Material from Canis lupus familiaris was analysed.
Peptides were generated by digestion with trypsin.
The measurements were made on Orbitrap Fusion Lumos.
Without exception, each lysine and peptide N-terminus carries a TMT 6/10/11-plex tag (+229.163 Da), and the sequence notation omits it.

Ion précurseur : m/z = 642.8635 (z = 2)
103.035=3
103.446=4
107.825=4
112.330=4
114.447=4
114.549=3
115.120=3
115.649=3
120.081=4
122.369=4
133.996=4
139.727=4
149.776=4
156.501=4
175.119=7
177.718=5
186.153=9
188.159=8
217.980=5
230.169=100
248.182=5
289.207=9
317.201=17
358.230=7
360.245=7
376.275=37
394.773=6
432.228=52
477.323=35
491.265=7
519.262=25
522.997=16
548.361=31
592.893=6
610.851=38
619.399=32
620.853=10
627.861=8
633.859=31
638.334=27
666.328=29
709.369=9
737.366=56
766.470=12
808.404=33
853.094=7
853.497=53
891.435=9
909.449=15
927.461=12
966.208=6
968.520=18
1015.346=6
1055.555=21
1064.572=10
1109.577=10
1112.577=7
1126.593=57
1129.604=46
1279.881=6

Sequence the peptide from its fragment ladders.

The precursor has m/z 642.8635 and charge 2+, which gives a neutral mass of 1283.712 Da.

y ions in order from the C-terminus, measured from water plus a proton (19.018):
y1 376.275: +357.257 = K(+229.16)
y2 477.323: +101.048 = T
y3 548.361: +71.038 = A
y4 619.399: +71.038 = A
y5 766.470: +147.071 = F
y6 853.497: +87.027 = S
y7 968.520: +115.023 = D
The whole peptide (MH+) lies 316.20 above the last y ion, matching S with the terminal +229.16

The b series goes from the N-terminus, and its starting value is a proton (1.007):
b1 317.201: +316.194 = S with the terminal +229.16
b2 432.228: +115.027 = D
b3 519.262: +87.034 = S
b4 666.328: +147.066 = F
b5 737.366: +71.038 = A
b6 808.404: +71.038 = A
b7 909.449: +101.045 = T
From: last b ion; to: whole peptide (MH+ - H2O); difference: 357.26 = K(+229.16)

The peptide matched here is SDSFAATK; its mass is calculated as 1283.713 Da.

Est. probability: 99%
Peak annotations: y1+ at 376.275, y2+ at 477.323, y3+ at 548.361, y4+ at 619.399, y5+ at 766.470, y6+ at 853.497, y7+ at 968.520, b1+ at 317.201, b2+ at 432.228, b3+ at 519.262, b4+ at 666.328, b5+ at 737.366, b6+ at 808.404, b7+ at 909.449, b7-H2O+ at 891.435, a1+ at 289.207, a3+ at 491.265, a4+ at 638.334, a5+ at 709.369, precursor-H2O++ at 633.859, imm(F) at 120.081, whole tag at 230.169